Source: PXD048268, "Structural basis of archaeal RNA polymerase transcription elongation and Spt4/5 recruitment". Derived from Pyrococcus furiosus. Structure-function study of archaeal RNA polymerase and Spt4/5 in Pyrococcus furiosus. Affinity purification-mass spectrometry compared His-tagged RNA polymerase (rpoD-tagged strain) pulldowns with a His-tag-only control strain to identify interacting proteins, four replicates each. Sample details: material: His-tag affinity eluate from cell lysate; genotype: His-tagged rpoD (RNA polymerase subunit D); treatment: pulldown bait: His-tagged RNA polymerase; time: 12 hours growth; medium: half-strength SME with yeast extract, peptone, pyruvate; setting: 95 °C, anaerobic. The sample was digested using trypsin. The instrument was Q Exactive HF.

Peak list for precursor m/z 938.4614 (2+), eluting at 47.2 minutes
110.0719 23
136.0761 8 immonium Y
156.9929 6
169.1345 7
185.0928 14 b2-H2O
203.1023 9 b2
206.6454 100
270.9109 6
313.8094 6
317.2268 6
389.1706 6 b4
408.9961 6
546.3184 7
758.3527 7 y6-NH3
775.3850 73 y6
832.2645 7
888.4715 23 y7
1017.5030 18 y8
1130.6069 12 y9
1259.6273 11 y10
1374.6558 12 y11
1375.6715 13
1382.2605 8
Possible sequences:
1. TTEGLDELEIPWYGPR (very high, 99%)
Mods: none
Chemical formula: C85H126N20O28
Calculated mass: 1874.9050 Da
Bonds covered: 8 of 15
From protein: cysteine desulfurase (PF0164, Q8U4C4)
Residues: 303-318
Organism: Pyrococcus furiosus
Neutral mass: 1874.908 Da
Residues the ladder does not order: E3-G4, P11-R16